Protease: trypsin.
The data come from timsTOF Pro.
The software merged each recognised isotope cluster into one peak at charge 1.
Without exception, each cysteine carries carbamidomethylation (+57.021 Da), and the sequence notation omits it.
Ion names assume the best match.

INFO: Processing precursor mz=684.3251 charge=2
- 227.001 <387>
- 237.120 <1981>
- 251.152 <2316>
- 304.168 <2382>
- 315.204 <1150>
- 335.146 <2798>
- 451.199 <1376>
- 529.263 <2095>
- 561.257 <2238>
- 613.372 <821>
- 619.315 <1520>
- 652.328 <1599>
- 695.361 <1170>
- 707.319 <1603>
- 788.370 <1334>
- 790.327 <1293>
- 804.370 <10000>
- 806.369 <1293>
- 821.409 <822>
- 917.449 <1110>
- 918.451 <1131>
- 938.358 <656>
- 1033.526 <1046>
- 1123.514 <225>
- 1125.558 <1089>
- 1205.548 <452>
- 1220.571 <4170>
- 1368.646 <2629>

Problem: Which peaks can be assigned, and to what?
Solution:
y2	335.146
y5	707.319
y6	804.370
y7	917.449
y9^2+	561.257
y10	1220.571
b3	304.168
b4	451.199
precursor-CH4SO^2+	652.328
y7 iso1	918.451

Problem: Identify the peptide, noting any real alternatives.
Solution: FVGM[Oxidation]LPEKDCR [near certain]

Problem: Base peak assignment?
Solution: The ion y6 gives the peak at m/z 804.370; it corresponds to the last 6 residues (PEKDCR), charge 1+.